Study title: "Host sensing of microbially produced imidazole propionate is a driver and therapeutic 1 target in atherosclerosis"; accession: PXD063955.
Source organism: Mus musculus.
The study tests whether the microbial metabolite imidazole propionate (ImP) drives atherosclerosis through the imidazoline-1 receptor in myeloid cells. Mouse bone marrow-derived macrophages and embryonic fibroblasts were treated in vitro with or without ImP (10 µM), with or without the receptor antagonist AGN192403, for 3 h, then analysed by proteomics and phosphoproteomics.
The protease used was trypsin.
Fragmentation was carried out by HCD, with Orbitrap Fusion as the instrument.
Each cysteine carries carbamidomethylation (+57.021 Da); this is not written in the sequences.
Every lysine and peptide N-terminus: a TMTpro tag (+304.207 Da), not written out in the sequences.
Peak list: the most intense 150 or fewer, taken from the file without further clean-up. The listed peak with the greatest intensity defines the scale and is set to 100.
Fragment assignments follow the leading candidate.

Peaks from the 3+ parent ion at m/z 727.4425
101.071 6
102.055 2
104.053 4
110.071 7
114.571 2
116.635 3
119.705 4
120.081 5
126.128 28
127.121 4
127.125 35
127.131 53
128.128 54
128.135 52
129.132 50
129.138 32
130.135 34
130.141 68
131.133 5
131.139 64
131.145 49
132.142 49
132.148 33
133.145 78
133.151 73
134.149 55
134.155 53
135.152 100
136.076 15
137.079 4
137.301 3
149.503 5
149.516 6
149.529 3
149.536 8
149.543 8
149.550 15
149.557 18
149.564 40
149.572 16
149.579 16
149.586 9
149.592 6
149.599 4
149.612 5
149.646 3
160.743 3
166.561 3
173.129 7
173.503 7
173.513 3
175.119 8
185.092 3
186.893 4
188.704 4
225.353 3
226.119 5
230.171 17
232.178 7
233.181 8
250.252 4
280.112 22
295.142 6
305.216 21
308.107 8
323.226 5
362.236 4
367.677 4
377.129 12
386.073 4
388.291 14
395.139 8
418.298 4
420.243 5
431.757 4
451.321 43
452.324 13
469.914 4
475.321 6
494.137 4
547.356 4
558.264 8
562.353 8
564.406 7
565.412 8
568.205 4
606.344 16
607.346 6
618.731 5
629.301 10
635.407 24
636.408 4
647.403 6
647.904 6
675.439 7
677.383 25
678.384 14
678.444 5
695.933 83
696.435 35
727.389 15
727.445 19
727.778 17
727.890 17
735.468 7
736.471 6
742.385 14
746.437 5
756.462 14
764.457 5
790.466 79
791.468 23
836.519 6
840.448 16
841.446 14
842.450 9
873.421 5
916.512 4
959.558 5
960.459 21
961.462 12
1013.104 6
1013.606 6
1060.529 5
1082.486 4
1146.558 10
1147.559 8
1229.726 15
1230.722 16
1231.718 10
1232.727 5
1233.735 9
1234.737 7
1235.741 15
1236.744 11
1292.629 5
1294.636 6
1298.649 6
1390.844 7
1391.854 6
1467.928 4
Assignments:
y_1 451.32
y_3 635.41
y_4 764.46
y_6++ 647.40
y_7++ 695.93
b_1 362.24
b_2 475.32
b_3 562.35
b_4 675.44
b_5 790.47
y_4-H2O 746.44
precursor+++ 727.45
internal PPKE 756.46
imm. E 102.06
whole tag 305.22
reporter ion 126.13
reporter ion 127.12
reporter ion 127.13
reporter ion 127.13
reporter ion 128.13
reporter ion 128.14
reporter ion 129.13
reporter ion 129.14
reporter ion 130.14
reporter ion 130.14
reporter ion 131.13
reporter ion 131.14
reporter ion 131.15
reporter ion 132.14
reporter ion 132.15
reporter ion 133.15
reporter ion 133.15
reporter ion 134.15
reporter ion 134.16
reporter ion 135.15
y_1 isotope 452.32
y_3 isotope 636.41
y_6++ isotope 647.90
y_7++ isotope 696.44
precursor+++ isotope 727.78
b_5 isotope 791.47
Proposed peptide: GLSLDPPKEPSK - very strong
Elemental formula: C80[13C]21H169N17[15N]6O28
Precursor mass error: +1.0 ppm
Bonds covered: 9 of 11
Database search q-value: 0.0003
Source protein: Multivesicular body subunit 12A (Mvb12a, Q78HU3)
Protein positions: 166-177
Species: Mus musculus
Observed mass: 2179.306 Da